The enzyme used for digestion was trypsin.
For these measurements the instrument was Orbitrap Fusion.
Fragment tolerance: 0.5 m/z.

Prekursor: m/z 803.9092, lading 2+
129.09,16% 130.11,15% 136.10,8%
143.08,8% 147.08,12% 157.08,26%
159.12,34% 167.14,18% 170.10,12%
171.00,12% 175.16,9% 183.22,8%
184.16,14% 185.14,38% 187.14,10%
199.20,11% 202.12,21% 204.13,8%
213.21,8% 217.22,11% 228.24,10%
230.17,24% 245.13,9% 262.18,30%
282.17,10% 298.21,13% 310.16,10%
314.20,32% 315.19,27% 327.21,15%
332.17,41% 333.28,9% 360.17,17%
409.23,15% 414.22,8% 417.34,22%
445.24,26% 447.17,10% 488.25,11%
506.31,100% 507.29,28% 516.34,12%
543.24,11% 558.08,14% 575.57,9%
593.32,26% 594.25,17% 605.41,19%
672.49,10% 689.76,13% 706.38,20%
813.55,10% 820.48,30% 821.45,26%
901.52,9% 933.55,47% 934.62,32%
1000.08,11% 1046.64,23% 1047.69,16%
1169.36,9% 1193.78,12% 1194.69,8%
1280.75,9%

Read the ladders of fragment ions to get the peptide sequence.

Neutral mass 1605.804 Da (precursor m/z 803.9092, 2+).

From a start of water plus a proton (19.018), the y ions read from the C-terminal end:
y1 147.08: +128.06 = K/Q
y2 262.18: +115.10 = D
y3 409.23: +147.05 = F
y4 506.31: +97.08 = P
y5 593.32: +87.01 = S
y6 706.38: +113.06 = L/I
y7 820.48: +114.10 = N
y8 933.55: +113.07 = L/I
y9 1046.64: +113.09 = L/I
y10 1193.78: +147.14 = F
y11 1280.75: +86.97 = S
Beyond the last y ion, up to the whole peptide (MH+): 326.06 = maybe Y + Y

b series from the N-terminal end, starting value H+ (1.007):
b2 230.17: +229.16 = tentatively D + N, or K/Q + T, order unknown
b3 327.21: +97.04 = P
b4 414.22: +87.01 = S
b? 901.52: +487.30 = an unread stretch

The steps fix (229.16 Da)PSFLLNLSPFD(K/Q), where a mass stands for residues that they leave open. Leu and Ile weigh the same, so both are written L.

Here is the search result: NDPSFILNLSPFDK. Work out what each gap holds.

- ND: calculated 229.070, observed 229.16
Calculated mass 1605.804 Da; observed 1605.804 Da.

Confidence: firm
Peak identities: 147.08 = y1, 262.18 = y2, 409.23 = y3, 506.31 = y4, 593.32 = y5, 706.38 = y6, 820.48 = y7, 933.55 = y8, 1046.64 = y9, 1193.78 = y10, 1280.75 = y11, 230.17 = b2, 327.21 = b3, 414.22 = b4, 901.52 = b8, 129.09 = y1-H2O, 245.13 = y2-NH3, 488.25 = y4-H2O, 310.16 = b3-NH3, 543.24 = b5-H2O, 202.12 = a2, 507.29 = y4+i, 934.62 = y8+i, 1047.69 = y9+i, 1194.69 = y10+i